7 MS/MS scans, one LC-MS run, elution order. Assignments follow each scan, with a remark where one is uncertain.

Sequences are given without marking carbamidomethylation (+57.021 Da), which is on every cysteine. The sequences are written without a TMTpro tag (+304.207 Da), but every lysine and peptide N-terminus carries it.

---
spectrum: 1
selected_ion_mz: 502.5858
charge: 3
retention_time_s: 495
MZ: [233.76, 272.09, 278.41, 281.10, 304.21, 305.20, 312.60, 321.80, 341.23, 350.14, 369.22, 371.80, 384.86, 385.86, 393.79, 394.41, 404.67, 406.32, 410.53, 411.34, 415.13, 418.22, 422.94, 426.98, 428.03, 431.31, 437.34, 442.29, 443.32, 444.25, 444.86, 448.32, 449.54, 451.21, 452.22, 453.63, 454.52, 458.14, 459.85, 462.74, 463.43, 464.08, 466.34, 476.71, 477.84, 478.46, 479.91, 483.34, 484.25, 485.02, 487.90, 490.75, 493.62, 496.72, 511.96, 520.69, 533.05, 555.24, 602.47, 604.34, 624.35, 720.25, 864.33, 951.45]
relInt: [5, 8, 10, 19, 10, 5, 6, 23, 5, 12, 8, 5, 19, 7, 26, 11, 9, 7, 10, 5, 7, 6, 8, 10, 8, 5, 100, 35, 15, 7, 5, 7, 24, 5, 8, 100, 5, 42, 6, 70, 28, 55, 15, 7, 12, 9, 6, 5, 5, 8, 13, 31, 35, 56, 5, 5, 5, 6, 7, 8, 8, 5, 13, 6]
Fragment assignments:
  272.09 y2
  369.22 y3
  466.34 y4
  720.25 y6
  404.67 y7^2
  864.33 y8
  951.45 y9
  533.05 y10^2
  442.29 b1
  555.24 b2
  278.41 b2^2
  321.80 b3^2
  350.14 b4^2
  393.79 b5^2
  437.34 b6^2
  448.32 y4-H2O
  624.35 b3-H2O
  384.86 b5-H2O^2
  496.72 precursor-H2O^3
First choice: HLSGSSS[+79.9663]PPPR
ID confidence: 85%
Close rivals: HLSGSS[+79.9663]SPPPR (confidence 10%)
Positional isomers that this scan does not fully resolve.
Error: -0.3 ppm

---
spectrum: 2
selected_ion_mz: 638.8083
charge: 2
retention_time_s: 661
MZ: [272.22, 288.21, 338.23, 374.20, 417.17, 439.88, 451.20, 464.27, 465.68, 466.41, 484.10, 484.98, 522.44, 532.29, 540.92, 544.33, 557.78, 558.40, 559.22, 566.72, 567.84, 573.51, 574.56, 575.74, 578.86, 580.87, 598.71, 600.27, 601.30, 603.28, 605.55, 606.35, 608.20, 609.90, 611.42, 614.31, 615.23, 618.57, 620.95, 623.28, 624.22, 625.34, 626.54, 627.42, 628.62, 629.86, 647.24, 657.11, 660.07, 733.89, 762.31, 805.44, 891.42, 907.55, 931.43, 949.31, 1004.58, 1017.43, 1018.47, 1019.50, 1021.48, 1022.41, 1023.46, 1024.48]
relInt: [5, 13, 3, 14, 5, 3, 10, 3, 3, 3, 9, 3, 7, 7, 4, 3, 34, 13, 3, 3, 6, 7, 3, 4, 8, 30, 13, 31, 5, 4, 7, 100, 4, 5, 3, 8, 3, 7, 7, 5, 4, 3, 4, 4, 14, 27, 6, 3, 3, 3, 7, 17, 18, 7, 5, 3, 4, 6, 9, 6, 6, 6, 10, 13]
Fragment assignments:
  288.21 y2
  417.17 y3
  647.24 y5
  805.44 y7
  532.29 b3-H3PO4
  762.31 b5-H3PO4
  891.42 b6-H3PO4
  1004.58 b7-H3PO4
  629.86 precursor-H2O^2
First choice: S[+79.9663]ASTEELR
ID confidence: 85%
Close rivals: SAS[+79.9663]TEELR (confidence 5%)
Positional isomers that this scan does not fully resolve.
Error: -0.9 ppm

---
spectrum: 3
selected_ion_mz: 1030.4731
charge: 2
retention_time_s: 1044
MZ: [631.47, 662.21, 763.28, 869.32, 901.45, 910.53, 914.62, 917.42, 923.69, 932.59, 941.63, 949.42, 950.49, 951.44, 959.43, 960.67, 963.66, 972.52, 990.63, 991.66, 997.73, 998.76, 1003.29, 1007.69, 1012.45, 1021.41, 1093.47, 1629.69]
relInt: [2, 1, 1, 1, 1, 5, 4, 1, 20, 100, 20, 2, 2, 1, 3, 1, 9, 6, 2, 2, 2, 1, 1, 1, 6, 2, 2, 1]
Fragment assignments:
  932.59 y9-NH3
  631.47 b3-H3PO4
  869.32 b5-H3PO4
  950.49 b5-NH3
  1629.69 b13-H3PO4
  951.44 b5-NH3 13C
First choice: S[+79.9663]RTAS[+79.9663]GSSVTSLEGTR
ID confidence: 50%
Close rivals: SRT[+79.9663]AS[+79.9663]GSSVTSLEGTR (confidence 25%); S[+79.9663]RT[+79.9663]ASGSSVTSLEGTR (confidence 5%)
Positional isomers that this scan does not fully resolve.

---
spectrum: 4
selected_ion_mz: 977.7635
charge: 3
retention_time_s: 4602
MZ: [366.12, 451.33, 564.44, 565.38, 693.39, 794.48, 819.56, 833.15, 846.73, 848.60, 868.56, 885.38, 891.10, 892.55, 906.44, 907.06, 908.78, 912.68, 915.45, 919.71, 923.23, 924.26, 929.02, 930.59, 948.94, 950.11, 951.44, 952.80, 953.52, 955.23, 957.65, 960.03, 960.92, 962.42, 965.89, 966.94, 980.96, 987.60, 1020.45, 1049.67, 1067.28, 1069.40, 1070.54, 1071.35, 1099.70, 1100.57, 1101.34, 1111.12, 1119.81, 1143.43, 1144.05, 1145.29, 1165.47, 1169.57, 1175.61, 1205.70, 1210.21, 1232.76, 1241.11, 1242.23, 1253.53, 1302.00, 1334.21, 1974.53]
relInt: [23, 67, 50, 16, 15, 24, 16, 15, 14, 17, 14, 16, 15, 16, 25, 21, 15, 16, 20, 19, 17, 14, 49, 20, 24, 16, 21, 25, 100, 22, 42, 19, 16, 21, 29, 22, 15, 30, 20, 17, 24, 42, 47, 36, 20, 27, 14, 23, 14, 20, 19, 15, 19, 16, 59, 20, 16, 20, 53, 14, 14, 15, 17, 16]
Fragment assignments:
  451.33 y1
  564.44 y2
  693.39 y3
  794.48 y4
  957.65 y5
  907.06 y12^2
  833.15 b12^2
  906.44 b13^2
  1069.40 b15^2
  1119.81 b16^2
  1241.11 b18^2
  1020.45 b15-H3PO4^2
  1111.12 b16-H2O^2
  1175.61 b17-H2O^2
  565.38 y2 13C
First choice: VGES[+79.9663]DCSDGEEDFYYTEIK
ID confidence: 60%
Close rivals: VGESDCS[+79.9663]DGEEDFYYTEIK (confidence 25%)
Positional isomers that this scan does not fully resolve.

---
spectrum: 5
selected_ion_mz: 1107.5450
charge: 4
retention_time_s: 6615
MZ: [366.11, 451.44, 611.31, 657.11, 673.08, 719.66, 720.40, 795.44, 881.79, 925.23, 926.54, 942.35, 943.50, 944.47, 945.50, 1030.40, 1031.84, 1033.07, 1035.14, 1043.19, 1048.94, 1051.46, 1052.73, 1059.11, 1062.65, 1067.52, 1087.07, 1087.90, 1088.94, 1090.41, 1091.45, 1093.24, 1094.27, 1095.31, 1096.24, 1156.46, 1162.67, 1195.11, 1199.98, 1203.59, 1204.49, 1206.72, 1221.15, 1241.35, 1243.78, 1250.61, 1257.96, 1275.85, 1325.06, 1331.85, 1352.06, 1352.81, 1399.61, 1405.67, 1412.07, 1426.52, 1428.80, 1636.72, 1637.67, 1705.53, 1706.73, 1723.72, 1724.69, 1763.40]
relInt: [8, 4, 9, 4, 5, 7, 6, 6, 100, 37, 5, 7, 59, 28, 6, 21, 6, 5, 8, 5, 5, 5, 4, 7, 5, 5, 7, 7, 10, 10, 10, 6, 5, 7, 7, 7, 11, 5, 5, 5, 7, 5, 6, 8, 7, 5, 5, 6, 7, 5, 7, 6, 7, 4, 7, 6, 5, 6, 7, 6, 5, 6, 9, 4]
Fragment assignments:
  451.44 y1
  611.31 y2
  881.79 y13^2
  925.23 y14^2
  1030.40 y16^2
  1352.06 y22^2
  943.50 b6
  1724.69 b13
  1206.72 b9-H3PO4
  1241.35 b21-H3PO4^2
  944.47 b6 13C
First choice: APM[+15.9949]PLLPS[+79.9663]PPPPEPESSEDPISPPEPQDLSSSICK
ID confidence: 75%
Close rivals: APM[+15.9949]PLLPSPPPPEPES[+79.9663]SEDPISPPEPQDLSSSICK (confidence 5%); APM[+15.9949]PLLPSPPPPEPESS[+79.9663]EDPISPPEPQDLSSSICK (confidence 5%)
Positional isomers that this scan does not fully resolve.

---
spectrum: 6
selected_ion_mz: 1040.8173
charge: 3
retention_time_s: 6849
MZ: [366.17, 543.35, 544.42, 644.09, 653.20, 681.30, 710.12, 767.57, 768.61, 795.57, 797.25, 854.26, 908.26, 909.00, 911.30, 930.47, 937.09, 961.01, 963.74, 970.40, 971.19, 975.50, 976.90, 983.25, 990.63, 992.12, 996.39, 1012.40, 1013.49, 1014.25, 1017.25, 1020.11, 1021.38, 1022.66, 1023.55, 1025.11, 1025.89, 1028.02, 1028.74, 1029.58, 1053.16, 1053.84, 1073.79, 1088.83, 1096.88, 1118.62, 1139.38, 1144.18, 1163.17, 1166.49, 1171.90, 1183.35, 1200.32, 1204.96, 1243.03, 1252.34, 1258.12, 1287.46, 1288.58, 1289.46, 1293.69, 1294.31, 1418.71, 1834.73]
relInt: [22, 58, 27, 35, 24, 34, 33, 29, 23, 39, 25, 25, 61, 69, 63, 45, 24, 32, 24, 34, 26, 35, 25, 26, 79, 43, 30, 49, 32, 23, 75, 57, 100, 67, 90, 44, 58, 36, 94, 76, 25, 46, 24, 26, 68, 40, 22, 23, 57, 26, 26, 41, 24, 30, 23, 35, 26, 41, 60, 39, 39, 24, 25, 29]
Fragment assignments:
  543.35 y5
  710.12 y6
  797.25 y7
  854.26 y8
  911.30 y9
  1200.32 y12
  1287.46 y13
  644.09 y13^2
  909.00 y18^2
  767.57 b4
  930.47 b5
  1118.62 b7
  961.01 b14^2
  544.42 y5 13C
First choice: DSFLYSTWLDDSVSTTSGGSS[+79.9663]PGLTR
ID confidence: 90%
Close rivals: DSFLYSTWLDDSVSTTSGGS[+79.9663]SPGLTR (confidence 10%)
Positional isomers that this scan does not fully resolve.
Error: +0.1 ppm

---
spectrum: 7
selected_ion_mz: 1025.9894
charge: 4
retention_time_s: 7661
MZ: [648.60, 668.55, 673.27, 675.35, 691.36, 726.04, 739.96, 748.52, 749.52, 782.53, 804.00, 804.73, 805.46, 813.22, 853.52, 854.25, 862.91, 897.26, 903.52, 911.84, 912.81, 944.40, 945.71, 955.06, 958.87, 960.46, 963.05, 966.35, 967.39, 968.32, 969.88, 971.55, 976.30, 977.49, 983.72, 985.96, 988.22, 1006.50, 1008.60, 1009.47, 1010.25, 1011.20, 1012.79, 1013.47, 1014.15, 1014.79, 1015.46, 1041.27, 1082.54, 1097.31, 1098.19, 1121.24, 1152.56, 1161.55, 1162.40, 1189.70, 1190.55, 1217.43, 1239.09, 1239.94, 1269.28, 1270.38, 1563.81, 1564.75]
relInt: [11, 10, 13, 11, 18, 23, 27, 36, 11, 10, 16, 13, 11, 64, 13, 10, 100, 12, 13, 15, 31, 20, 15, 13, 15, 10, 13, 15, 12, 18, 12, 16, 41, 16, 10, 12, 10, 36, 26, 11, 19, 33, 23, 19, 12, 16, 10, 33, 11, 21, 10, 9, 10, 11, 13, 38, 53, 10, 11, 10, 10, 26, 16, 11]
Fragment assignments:
  966.35 y5
  691.36 y9^2
  748.52 y10^2
  813.22 y11^2
  862.91 y12^2
  976.30 y14^2
  1097.31 y16^2
  1161.55 y17^2
  675.35 b3
  1563.81 b10
  1011.20 b14^2
  1189.70 b17^2
  1239.09 b18^2
  1564.75 b10 13C
First choice: QELSTSY[+79.9663]QELSEELEQVVENSEQADERDK
ID confidence: 40%
Close rivals: QELS[+79.9663]TSYQELSEELEQVVENSEQADERDK (confidence 25%); QELSTS[+79.9663]YQELSEELEQVVENSEQADERDK (confidence 15%); QELST[+79.9663]SYQELSEELEQVVENSEQADERDK (confidence 10%)
Positional isomers that this scan does not fully resolve.

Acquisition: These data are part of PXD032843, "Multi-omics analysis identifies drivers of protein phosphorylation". The sample was prepared from Mus musculus. Urea lysis, reduction/alkylation, Lys-C/trypsin digestion, TMT16plex (heart, kidney) or TMT11plex (liver) labelling with pooled reference channel, Fe-NTA phosphopeptide enrichment; nanoLC on Orbitrap Eclipse/Lumos, SPS-MS3, FAIMS. The sample: strain: Collaborative Cross strains (mixed in multiplex); material: kidney; treatment: fasted 6 hours; extract: Fe-NTA phosphopeptide enrichment; multiplexed samples: male and female mice of 58 Collaborative Cross strains plus pooled reference. Digestion was done with trypsin. Peptide fragmentation: CID. Fragments were measured at unit resolution, so match them within 0.5 m/z.